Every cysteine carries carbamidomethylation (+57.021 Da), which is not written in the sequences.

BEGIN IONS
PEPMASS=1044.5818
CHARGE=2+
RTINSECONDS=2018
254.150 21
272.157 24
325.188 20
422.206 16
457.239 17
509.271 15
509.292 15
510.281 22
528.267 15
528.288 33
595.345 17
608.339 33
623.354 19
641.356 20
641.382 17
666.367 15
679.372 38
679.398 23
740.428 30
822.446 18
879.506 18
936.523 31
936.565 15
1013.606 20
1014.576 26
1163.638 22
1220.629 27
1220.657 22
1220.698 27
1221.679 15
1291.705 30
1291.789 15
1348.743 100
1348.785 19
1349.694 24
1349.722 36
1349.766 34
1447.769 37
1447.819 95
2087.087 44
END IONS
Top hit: AGQSLAIVGAGGGLGSIAVQYAK (99%)
Modifications: none
Molecular formula: C92H154N26O29
Monoisotopic mass: 2087.1375 Da
Mass error: +5.5 ppm
Share of listed intensity explained: 47%
Measured neutral mass: 2087.149 Da
Fragment assignments: 254.150 [int(SLA-H2O)], 272.157 [int(SLA)], 457.239 [b5], 509.271 [y4], 528.288 [b6], 608.339 [y5], 623.354 [b7-H2O], 641.356 [b7], 679.372 [y6], 740.428 [b8], 879.506 [y8], 936.523 [y9], 1163.638 [y12], 1220.657 [y13], 1291.705 [y14], 1348.743 [y15], 1447.769 [y16]

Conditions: The digesting enzyme was trypsin.